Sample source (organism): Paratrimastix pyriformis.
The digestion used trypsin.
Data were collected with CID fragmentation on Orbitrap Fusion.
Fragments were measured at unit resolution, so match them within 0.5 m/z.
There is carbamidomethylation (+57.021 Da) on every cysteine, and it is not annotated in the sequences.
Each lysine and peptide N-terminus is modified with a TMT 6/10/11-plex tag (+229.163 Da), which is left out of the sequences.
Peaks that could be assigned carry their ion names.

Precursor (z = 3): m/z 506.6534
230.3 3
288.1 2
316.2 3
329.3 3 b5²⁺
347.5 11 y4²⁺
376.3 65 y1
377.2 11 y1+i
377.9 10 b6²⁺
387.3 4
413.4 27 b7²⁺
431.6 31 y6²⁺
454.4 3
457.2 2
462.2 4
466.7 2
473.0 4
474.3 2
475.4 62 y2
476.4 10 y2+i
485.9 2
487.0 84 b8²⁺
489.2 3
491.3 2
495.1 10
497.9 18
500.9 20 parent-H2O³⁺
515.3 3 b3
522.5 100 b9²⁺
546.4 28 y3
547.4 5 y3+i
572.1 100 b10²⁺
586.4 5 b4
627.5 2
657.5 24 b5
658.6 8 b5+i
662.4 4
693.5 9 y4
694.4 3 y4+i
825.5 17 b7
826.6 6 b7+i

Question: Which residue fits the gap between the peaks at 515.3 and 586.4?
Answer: The two peaks differ by 71.1; this matches alanine (A), residue mass 71.0.

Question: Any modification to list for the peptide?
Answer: No reportable modification.

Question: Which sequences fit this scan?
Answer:
- TLAAAPAFAVK [0.99]

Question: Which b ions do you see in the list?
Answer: b3, b4, b5, b6, b7, b8, b9 and b10.

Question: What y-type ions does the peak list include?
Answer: y1, y2, y3, y4 and y6.

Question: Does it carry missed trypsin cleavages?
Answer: No missed cleavages.